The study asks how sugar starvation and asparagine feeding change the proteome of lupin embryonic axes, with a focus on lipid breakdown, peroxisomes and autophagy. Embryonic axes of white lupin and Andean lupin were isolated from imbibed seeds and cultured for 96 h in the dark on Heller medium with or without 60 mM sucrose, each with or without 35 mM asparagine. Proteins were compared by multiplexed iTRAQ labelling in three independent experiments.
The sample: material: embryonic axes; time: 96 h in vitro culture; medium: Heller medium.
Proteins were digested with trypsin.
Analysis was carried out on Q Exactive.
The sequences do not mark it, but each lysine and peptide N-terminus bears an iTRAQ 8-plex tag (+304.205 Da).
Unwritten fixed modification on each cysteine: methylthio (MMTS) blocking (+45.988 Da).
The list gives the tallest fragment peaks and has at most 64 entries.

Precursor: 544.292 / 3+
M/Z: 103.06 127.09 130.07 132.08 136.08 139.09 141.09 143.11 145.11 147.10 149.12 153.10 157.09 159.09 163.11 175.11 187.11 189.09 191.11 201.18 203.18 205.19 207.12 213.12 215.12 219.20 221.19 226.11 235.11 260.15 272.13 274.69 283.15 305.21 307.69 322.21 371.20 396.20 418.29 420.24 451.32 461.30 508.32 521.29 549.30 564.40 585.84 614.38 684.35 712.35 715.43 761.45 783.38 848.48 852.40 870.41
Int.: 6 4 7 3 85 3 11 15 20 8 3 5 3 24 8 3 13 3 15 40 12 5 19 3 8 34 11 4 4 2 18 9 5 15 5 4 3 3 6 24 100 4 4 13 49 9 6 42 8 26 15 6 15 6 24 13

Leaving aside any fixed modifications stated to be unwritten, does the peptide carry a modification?
No modifications to list.

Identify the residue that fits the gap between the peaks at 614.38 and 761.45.
Spacing 147.07 -> phenylalanine (F), residue mass 147.07.

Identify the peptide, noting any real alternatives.
DEYASFYK (confidence 99%)

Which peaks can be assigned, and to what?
{"451.32": "y1", "136.08": "imm(Y)", "614.38": "y2", "712.35": "b3", "420.24": "b1", "852.40": "b5-H2O", "783.38": "b4", "305.21": "intact tag", "870.41": "b5", "521.29": "a2", "684.35": "a3", "848.48": "y4", "761.45": "y3", "307.69": "y2^2", "235.11": "int. YA"}

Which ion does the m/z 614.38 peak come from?
You are looking at y2 at m/z 614.38, which corresponds to the last 2 residues (YK), charge 1+.

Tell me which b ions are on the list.
b1, b3, b4 and b5.

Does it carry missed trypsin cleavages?
None were missed.

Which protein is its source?
Putative Heat shock protein Hsp90 family (Lalb_Chr19g0130631, A0A6A4NPC8, Lupinus albus), residues 278 to 285 (shared; other genes: 1).